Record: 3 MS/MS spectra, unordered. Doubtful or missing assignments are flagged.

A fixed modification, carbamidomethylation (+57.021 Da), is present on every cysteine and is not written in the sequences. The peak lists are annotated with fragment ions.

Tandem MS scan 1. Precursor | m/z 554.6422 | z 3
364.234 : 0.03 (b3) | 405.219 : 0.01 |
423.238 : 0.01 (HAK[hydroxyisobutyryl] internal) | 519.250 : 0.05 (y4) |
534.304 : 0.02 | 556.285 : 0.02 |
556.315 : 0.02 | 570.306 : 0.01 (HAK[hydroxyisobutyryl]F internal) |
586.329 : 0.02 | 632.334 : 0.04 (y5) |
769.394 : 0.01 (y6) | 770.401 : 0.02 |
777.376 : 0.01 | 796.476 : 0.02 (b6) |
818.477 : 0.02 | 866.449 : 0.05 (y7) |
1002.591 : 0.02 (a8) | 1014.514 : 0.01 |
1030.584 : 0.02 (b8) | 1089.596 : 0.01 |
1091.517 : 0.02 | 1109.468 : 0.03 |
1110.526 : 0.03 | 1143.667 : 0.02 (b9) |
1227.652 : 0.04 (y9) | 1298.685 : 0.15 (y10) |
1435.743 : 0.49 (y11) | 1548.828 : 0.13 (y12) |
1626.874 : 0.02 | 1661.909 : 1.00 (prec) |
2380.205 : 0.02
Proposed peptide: ILHAK[hydroxyisobutyryl]FPHLSQER
Certainty: very likely
Matched intensity: 88%
Bond coverage: 8 of 12
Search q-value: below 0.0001
From protein: Large ribosomal subunit protein uL29m (Mrpl47, Q8K2Y7)
Position in protein: 235-247
Species: Mus musculus
Neutral mass: 1660.905 Da

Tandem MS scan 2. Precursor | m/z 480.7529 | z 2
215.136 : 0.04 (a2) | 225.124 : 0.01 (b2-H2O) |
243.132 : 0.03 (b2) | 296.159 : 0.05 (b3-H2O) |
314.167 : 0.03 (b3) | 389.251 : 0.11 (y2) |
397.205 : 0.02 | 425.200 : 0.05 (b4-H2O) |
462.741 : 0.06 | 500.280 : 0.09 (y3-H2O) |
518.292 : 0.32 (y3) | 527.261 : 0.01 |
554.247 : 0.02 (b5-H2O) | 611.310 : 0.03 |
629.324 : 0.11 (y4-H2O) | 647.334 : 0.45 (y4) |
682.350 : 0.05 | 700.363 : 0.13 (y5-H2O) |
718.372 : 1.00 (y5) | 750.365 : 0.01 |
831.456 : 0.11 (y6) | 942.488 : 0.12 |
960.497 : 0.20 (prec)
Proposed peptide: ELAEEK[hydroxyisobutyryl]R
Certainty: toss-up
Could also be: EIAEEK[hydroxyisobutyryl]R [toss-up]
Mass alone cannot separate the I and L versions.
Neutral mass: 959.491 Da

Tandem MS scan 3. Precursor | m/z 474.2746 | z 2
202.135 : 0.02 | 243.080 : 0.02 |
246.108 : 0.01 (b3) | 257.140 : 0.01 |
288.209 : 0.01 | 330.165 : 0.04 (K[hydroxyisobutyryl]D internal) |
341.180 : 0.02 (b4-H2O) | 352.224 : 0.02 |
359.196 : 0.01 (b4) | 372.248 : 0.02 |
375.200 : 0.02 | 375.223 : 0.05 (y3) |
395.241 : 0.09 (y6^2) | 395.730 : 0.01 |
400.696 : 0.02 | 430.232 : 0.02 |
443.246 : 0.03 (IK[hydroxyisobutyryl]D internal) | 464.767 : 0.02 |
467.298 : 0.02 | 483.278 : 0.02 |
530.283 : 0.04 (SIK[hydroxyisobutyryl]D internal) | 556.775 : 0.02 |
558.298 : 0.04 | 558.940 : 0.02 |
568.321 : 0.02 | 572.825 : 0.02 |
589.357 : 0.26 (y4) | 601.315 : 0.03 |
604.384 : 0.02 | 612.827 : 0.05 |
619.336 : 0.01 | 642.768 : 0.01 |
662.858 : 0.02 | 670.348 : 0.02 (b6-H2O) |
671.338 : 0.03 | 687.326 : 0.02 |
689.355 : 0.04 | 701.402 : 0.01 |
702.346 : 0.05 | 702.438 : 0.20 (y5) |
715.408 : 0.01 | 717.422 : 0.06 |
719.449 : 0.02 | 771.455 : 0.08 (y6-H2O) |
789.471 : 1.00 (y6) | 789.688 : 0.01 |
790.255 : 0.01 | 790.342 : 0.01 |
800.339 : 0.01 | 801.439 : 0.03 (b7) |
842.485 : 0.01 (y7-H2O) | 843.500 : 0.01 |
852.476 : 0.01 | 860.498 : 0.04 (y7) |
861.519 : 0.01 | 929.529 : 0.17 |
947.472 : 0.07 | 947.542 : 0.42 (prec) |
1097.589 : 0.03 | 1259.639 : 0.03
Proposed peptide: SASIK[hydroxyisobutyryl]DIK
Certainty: very likely
Matched intensity: 68%
Bond coverage: 6 of 7
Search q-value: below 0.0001
From protein: DnaJ homolog subfamily B member 11 (Dnajb11, Q99KV1)
Position in protein: 35-42
Species: Mus musculus
Neutral mass: 946.535 Da

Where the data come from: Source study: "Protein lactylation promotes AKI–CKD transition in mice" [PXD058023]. The specimen is from Mus musculus. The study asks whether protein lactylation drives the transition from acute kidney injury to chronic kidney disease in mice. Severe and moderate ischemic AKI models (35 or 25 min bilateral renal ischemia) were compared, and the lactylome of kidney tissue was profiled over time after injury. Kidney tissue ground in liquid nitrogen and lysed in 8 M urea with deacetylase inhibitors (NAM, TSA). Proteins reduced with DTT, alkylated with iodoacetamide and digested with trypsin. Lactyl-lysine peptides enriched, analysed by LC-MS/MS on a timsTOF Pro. The digestion used trypsin. Acquisition was done on timsTOF Pro. Where isotope peaks gave a fragment's charge, it was converted to its singly charged m/z.